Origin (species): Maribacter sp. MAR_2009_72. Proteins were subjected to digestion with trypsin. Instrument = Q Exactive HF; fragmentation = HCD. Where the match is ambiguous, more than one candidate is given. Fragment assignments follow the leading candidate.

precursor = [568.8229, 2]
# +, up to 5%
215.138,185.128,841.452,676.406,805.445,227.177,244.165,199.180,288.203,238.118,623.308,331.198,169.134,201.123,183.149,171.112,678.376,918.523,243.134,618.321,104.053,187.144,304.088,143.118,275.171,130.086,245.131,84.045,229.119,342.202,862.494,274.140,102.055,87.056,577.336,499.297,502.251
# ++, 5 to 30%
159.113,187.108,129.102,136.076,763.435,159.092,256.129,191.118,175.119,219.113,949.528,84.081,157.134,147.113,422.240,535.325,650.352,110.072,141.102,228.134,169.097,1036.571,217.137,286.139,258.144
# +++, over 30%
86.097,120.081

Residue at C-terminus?
K = lysine.

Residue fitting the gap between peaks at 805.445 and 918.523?
Measured gap 113.078 versus residue mass 113.084: a match to leucine or isoleucine (L/I).

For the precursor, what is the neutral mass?
Computed: 1135.631 Da. Method: (m/z − 1.00728) × 2.

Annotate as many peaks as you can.
147.11 [y1]; 244.17 [y2]; 331.20 [y3]; 577.34 [y5]; 676.41 [y6]; 805.45 [y7]; 918.52 [y8]; 219.11 [b2]; 129.10 [y1-H2O]; 130.09 [y1-NH3]; 191.12 [a2]; 342.20 [int. LEV]; 84.05 [Imm-E-H2O]; 84.08 [Imm-K-NH3]; 86.10 [Imm-L/I]; 102.06 [Imm-E]; 120.08 [Imm-F]

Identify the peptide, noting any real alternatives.
1) FALEVVFSPK (very likely)
Likely interfering peptide: VSSVLDIFQK (2+), giving 187.11 [b2]; 274.14 [b3]; 275.17 [y2]; 422.24 [y3]; 535.33 [y4]; 650.35 [y5]; 763.44 [y6]; 1036.57 [y9]